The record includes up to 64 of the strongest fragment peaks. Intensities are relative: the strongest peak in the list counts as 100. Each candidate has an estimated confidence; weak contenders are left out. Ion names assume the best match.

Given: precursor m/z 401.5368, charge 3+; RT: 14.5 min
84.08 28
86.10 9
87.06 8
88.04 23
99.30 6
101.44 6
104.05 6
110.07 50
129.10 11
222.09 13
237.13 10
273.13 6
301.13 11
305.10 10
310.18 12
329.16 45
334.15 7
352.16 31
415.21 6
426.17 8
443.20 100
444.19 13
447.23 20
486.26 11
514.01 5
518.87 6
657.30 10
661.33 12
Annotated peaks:
  310.18 y2 +YK
  447.23 y3 +H
  661.33 y5 +DV
  329.16 b3 +RGD
  443.20 b4 +N
  657.30 b6 +VD
  129.10 y1-H2O
  426.17 b4-NH3
  415.21 a4
  237.13 int(VH)
  273.13 int(HY-CO)
  301.13 int(HY)
  352.16 int(DVH)
  84.08 imm K-NH3
  87.06 imm N
  88.04 imm D
  110.07 imm H
Proposed peptides:
* RGDNVDVHYK, probability 0.99
Theoretical neutral mass: 1201.5840 Da
Intensity explained: 81%
Bonds covered: 6 of 9
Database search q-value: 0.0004
Observed mass: 1201.589 Da

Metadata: The analysed material came from Sordaria macrospora. The sample: genotype: wild type; medium: SWG medium. Protein cleavage by trypsin. The instrument in this experiment was Q Exactive HF; ions were fragmented by HCD.